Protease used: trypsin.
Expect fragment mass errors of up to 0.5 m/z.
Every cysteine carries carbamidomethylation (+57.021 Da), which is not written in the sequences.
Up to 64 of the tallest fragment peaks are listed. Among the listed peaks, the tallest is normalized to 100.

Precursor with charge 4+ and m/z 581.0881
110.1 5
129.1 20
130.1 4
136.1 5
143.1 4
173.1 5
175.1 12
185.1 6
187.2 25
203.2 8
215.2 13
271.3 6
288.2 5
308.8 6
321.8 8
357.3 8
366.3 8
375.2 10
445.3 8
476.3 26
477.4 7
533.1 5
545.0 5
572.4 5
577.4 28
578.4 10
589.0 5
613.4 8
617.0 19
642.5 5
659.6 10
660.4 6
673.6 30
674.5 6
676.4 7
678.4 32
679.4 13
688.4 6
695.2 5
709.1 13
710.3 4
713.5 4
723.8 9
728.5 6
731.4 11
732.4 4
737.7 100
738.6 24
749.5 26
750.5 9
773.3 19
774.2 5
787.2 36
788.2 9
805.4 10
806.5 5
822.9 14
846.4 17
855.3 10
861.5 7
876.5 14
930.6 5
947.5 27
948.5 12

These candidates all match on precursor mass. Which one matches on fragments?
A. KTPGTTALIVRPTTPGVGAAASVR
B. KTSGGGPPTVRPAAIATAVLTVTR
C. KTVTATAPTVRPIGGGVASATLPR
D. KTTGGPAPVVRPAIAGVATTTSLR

Chosen: D (KTTGGPAPVVRPAIAGVATTTSLR).

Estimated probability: 99%
Fragment annotation:
mz,ion
175.1,y1
288.2,y2
357.3,y3-H2O
375.2,y3
445.3,b5
476.3,y4
477.4,y4 13C
577.4,y5
578.4,y5 13C
613.4,b7
617.0,b13^2
673.6,b14^2
678.4,y6
679.4,y6 13C
709.1,b15^2
728.5,b16-H2O^2
737.7,b16^2
749.5,y7
750.5,y7 13C
787.2,b17^2
822.9,b18^2
855.3,y17^2